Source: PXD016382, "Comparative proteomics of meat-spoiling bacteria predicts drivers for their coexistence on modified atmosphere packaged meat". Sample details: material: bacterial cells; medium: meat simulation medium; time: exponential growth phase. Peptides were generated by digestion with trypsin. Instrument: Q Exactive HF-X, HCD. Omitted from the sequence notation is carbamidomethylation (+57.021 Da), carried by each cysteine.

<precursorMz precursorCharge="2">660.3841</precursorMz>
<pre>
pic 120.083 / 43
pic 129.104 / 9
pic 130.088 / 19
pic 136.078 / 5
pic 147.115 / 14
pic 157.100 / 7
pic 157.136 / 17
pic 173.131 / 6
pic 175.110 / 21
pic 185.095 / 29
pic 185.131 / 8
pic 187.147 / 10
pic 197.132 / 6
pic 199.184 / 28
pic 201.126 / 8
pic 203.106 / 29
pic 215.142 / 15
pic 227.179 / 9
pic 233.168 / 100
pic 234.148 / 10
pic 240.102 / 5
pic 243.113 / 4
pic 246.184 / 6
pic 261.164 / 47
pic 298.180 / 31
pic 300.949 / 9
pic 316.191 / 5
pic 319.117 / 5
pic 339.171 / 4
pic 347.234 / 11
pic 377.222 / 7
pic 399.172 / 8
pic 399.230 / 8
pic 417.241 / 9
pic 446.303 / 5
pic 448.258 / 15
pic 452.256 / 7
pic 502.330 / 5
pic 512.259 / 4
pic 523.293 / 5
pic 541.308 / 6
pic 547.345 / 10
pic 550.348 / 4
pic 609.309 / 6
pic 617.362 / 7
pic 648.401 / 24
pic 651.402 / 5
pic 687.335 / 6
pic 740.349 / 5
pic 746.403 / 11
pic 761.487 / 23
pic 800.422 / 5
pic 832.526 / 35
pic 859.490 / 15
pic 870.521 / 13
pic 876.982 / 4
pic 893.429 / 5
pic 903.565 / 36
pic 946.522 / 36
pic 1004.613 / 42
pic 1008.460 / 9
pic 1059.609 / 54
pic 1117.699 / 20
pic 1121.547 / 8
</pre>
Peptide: FILSLEDELLK (prob. 99%)
PTMs: none
Elemental formula: C62H102N12O19
Calculated mass: 1318.7384 Da
Explained intensity: 37%
Bonds covered: 7 of 10
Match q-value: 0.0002
Source protein: Protein translocase subunit SecA (secA, A0A2X0Q177)
Taxon: Brochothrix thermosphacta
Neutral mass: 1318.754 Da
Order not shown by the fragments: F1-I2, E8-L10
Fragment annotation: 120.083 = immonium F; 129.104 = y1-H2O; 130.088 = y1-NH3; 147.115 = y1; 233.168 = a2; 261.164 = b2; 502.330 = y4; 617.362 = y5; 746.403 = y6; 859.490 = y7; 946.522 = y8; 1059.609 = y9
Likely co-fragmented peptide: TTLTAAITTVLSK, 2+, precursor 660.40. Ions: 203.106 = b2; 234.148 = y2; 316.191 = b3; 347.234 = y3; 417.241 = b4; 446.303 = y4; 648.401 = y6; 761.487 = y7; 832.526 = y8; 903.565 = y9; 1004.613 = y10; 1117.699 = y11